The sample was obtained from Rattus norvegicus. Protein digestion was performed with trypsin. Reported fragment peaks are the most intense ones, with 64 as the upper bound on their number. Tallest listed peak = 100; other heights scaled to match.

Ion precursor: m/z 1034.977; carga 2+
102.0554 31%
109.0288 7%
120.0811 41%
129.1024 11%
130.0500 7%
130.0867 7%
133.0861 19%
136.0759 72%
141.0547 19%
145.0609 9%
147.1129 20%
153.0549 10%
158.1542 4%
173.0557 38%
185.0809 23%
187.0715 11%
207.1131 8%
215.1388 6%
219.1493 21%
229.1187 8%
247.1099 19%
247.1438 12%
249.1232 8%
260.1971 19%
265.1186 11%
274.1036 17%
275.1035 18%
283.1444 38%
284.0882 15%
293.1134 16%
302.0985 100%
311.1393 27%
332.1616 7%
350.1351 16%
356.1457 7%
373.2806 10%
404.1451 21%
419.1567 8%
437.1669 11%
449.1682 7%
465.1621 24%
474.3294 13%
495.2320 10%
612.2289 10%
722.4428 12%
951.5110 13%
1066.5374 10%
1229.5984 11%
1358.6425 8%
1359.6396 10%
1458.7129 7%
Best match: DGEYFVEYDGGN[Deamidated]TFTILK
Confidence: 0.95
PTMs: deamidation on N12 | Monoisotopic mass: 2067.9313 Da | Share of listed intensity explained: 79% | Backbone bonds with an ion: 13 of 17 | Order not shown by the fragments: D1-G2, G10-N12, T13-F14
Marked peaks:
102.0554 31% [Imm-E]
109.0288 7% [?]
120.0811 41% [Imm-F]
129.1024 11% [y1-H2O]
130.0500 7% [?]
130.0867 7% [y1-NH3]
133.0861 19% [?]
136.0759 72% [Imm-Y]
141.0547 19% [?]
145.0609 9% [a2]
147.1129 20% [y1]
153.0549 10% [?]
158.1542 4% [?]
173.0557 38% [b2]
185.0809 23% [?]
187.0715 11% [internal-GE]
207.1131 8% [?]
215.1388 6% [internal-TI]
219.1493 21% [internal-FV-CO]
229.1187 8% [internal-VE]
247.1099 19% [?]
247.1438 12% [internal-FV]
249.1232 8% [internal-TF]
260.1971 19% [y2]
265.1186 11% [internal-EY-CO]
274.1036 17% [a3]
275.1035 18% [internal-EY-H2O]
283.1444 38% [internal-YF-CO]
284.0882 15% [b3-H2O]
293.1134 16% [internal-EY]
302.0985 100% [b3]
311.1393 27% [internal-YF]
332.1616 7% [?]
350.1351 16% [internal-GEY]
356.1457 7% [?]
373.2806 10% [y3]
404.1451 21% [?]
419.1567 8% [?]
437.1669 11% [a4]
449.1682 7% [?]
465.1621 24% [b4]
474.3294 13% [y4]
495.2320 10% [?]
612.2289 10% [b5]
722.4428 12% [y6]
951.5110 13% [y9]
1066.5374 10% [y10]
1229.5984 11% [y11]
1358.6425 8% [y12]
1359.6396 10% [y12 isotope]
1458.7129 7% [?]